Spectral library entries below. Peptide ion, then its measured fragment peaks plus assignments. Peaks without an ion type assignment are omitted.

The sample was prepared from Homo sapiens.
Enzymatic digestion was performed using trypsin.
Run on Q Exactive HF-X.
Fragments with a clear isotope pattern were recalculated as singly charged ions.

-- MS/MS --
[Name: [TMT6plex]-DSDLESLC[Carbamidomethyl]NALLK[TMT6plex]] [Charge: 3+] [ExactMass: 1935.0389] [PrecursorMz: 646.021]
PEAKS
230.170 | 1.000 <intact tag>
376.276 | 0.984 <y1>
1936.040 | 0.814 <prec>
489.359 | 0.783 <y2>
858.404 | 0.418 <b6-H2O>
789.383 | 0.417 <b5>
876.415 | 0.408 <b6>
547.256 | 0.384 <b3>
602.444 | 0.362 <y3>
660.341 | 0.281 <b4>
102.055 | 0.211 <imm E>
133.043 | 0.201 <imm C(cam)>
695.404 | 0.179 <y10(2+)>
989.500 | 0.151 <b7>
346.118 | 0.118 <internal-C[Carbamidomethyl]NA>
673.481 | 0.104 <y4>
1334.610 | 0.103 <b10>
Probability: 0.99

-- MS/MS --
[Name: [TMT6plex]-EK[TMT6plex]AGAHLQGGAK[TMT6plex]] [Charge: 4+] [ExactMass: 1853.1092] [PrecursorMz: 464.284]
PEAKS
915.567 | 1.000 <b5>
1024.631 | 0.756 <a6>
922.539 | 0.731 <y7-NH3>
1052.626 | 0.673 <b6>
110.071 | 0.602 <imm H>
887.572 | 0.440 <a5>
561.356 | 0.390 <y4>
230.170 | 0.289 <intact tag>
844.529 | 0.197 <b4>
376.275 | 0.185 <y1>
672.388 | 0.161 <y5-NH3>
689.415 | 0.115 <y5>
504.334 | 0.076 <y3>
447.313 | 0.075 <y2>
101.071 | 0.054 <imm Q>
1137.714 | 0.051 <a7>
1165.710 | 0.044 <b7>
827.505 | 0.032 <b4-NH3>
Probability: 0.99

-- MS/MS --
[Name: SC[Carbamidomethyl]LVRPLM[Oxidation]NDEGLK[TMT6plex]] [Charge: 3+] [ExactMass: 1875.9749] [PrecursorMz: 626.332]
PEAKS
376.276 | 1.000 <y1>
230.170 | 0.809 <intact tag>
546.382 | 0.807 <y3>
248.070 | 0.634 <b2>
1565.924 | 0.478 <y12-CH4SO>
1452.838 | 0.383 <y11-CH4SO>
675.425 | 0.289 <y4>
489.361 | 0.240 <y2>
616.324 | 0.178 <b5>
361.154 | 0.175 <b3>
657.414 | 0.165 <y4-H2O>
1353.769 | 0.157 <y10-CH4SO>
220.075 | 0.150 <a2>
1516.834 | 0.123 <y11>
904.493 | 0.104 <y6>
826.460 | 0.104 <b7>
133.043 | 0.092 <imm C(cam)>
790.453 | 0.078 <y5>
369.261 | 0.073 <internal-LVR>
102.055 | 0.060 <imm E>
112.087 | 0.060 <imm R-NH3>
1138.566 | 0.057 <b10-CH4SO>
358.180 | 0.043 <internal-PLM[Oxidation]>
588.327 | 0.043 <a5>
Probability: 0.98